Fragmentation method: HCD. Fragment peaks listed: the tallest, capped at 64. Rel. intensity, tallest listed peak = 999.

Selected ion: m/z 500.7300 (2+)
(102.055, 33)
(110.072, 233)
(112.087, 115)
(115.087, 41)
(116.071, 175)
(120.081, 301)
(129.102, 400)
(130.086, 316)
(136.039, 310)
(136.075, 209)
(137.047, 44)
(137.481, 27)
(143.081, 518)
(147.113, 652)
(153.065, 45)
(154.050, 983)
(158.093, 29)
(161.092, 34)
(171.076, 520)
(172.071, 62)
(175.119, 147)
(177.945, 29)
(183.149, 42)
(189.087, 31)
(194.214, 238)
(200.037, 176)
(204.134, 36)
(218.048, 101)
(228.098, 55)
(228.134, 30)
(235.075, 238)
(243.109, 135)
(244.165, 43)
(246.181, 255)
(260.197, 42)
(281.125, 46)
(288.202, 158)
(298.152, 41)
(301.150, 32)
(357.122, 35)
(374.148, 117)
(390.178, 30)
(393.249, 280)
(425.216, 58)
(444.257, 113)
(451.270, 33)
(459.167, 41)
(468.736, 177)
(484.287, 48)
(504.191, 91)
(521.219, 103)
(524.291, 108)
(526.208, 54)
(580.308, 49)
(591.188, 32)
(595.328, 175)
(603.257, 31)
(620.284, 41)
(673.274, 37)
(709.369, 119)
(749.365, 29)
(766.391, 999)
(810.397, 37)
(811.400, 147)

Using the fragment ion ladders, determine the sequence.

Precursor at m/z 500.7300 and 2+, hence neutral mass 999.445 Da.

In the y series, reading runs from the C-terminus and begins at water plus a proton (19.018):
y1 147.113: +128.095 = K
y2 246.181: +99.068 = V
y3 393.249: +147.068 = F
y4 524.291: +131.042 = M
y5 595.328: +71.037 = A
y6 709.369: +114.041 = N
y7 766.391: +57.022 = G
MH+ - last y ion: 234.06 = possibly M(+15.99) + S

Result: [gap 234.06]GNAMFVK, incomplete where a mass is shown.

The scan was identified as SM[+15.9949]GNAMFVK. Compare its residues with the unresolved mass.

SM[+15.9949] accounts for the 234.06 gap (calc. 234.067).
Peptide mass: 999.452 Da (calculated).

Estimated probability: 0.90
Explained peaks:
mz,ion
120.081,immonium F
129.102,y1-H2O
130.086,y1-NH3
147.113,y1
171.076,b2-CH4SO
228.098,b3-CH4SO
235.075,b2
243.109,internal GNA
246.181,y2
374.148,internal GNAM
393.249,y3
459.167,b5-H2O
468.736,parent-CH4SO++
524.291,y4
591.188,b6-NH3
595.328,y5
709.369,y6
749.365,y7-NH3
766.391,y7